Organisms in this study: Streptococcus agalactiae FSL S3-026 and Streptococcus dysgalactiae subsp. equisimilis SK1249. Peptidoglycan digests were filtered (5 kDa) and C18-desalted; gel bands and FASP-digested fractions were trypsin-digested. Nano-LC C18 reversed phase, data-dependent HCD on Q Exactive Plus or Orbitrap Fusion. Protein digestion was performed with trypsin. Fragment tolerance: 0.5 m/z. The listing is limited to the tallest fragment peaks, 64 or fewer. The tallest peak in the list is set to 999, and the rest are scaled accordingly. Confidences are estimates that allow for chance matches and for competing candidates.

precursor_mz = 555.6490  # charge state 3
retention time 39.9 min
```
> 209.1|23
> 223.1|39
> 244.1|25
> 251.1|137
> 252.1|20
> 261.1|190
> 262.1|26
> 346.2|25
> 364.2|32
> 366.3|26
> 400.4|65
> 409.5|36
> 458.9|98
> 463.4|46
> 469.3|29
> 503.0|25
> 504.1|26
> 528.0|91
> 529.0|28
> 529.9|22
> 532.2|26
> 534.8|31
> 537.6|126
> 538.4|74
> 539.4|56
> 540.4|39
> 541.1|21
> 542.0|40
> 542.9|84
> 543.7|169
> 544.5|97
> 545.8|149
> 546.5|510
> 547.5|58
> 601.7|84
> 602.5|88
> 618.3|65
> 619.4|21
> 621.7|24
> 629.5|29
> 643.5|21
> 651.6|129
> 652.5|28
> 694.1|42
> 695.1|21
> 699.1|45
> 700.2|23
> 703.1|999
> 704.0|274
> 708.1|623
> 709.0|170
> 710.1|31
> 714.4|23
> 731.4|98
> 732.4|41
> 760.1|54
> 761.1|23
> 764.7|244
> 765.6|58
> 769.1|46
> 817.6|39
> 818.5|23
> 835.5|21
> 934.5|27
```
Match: HLIVPTSSVINKDNK
Estimated confidence: 99%
Other candidates: none
Formula: C73H125N21O23 | Error: -0.3 ppm | Explained intensity: 49% | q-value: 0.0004
Peak identities: y2 +NK at 261.1 | y5 +NKD at 618.3 | y6 +I at 731.4 | y9++ +SSV at 503.0 | y11++ +PT at 601.7 | y12++ +V at 651.6 | y13++ +I at 708.1 | y14++ +L at 764.7 | b2 +HL at 251.1 | b3 +I at 364.2 | b4 +V at 463.4 | b8 at 835.5 | b9 +V at 934.5 | b13++ at 703.1 | b3-H2O at 346.2 | b9-H2O++ or y8++ at 458.9 | y5 M+1 at 619.4 | y6 M+1 at 732.4